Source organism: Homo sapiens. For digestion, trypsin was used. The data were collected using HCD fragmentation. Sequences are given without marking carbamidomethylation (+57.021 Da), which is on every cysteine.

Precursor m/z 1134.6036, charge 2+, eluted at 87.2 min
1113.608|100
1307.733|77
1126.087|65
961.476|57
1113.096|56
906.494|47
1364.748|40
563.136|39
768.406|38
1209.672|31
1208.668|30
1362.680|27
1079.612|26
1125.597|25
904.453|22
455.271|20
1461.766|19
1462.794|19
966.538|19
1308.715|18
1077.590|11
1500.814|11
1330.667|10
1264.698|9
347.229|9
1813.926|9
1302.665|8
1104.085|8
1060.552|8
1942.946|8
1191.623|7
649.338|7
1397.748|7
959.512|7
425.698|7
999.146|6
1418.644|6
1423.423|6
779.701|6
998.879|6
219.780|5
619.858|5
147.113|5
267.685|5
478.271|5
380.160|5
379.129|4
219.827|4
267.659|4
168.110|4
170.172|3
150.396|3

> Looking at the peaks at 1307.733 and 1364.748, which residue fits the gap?
gap=57.015; residue=glycine (G); residue mass=57.021

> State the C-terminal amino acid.
Lysine, K.

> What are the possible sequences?
[Carbamyl]-AALRPTDVVLEVGPGTGNMTVK
Confidence: 99%

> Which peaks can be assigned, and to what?
147.11 (y1), 347.23 (y3), 478.27 (y4), 649.34 (y6), 904.45 (y9), 961.48 (y10), 1060.55 (y11), 1302.67 (y13), 1500.81 (y15), 1813.93 (y18), 1077.59 (y21^2), 455.27 (b4), 768.41 (b7), 966.54 (b9), 1079.61 (b10), 1208.67 (b11), 1307.73 (b12), 1364.75 (b13), 1191.62 (b11-NH3), 1125.60 (precursor-H2O^2), 1126.09 (precursor-NH3^2), 1209.67 (b11+i)

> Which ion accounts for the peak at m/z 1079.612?
The ion at m/z 1079.612 is b10, corresponding to the first 10 residues (AALRPTDVVL), charge 1+.

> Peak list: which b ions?
b4, b7, b9, b10, b11, b12 and b13.

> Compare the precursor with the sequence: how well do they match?
Calculated m/z: 1134.6045; error: -0.8 ppm.